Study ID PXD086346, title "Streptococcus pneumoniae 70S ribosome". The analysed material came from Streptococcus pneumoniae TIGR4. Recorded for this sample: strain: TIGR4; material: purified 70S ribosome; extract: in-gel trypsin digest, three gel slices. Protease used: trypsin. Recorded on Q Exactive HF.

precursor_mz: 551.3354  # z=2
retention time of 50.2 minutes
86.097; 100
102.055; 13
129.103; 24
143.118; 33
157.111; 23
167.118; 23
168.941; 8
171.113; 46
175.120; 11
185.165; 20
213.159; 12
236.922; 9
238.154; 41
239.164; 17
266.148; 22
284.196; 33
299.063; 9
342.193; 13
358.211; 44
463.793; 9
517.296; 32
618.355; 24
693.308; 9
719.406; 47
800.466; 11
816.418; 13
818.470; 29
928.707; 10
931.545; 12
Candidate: AVIVTTGTALR
Chance of being right: 0.99
Modifications: none | Formula: C48H88N14O15 | Theoretical neutral mass: 1100.6554 Da | Bonds covered: 5 of 10 | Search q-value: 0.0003 | Order taken from the database: A1-V2, T6-L10
Fragment ions: 86.097: imm(L/I); 143.118: a2; 171.113: b2; 175.120: y1; 185.165: int(VI-CO); 213.159: int(VI); 284.196: b3; 618.355: y6; 719.406: y7; 800.466: y8-H2O; 818.470: y8; 931.545: y9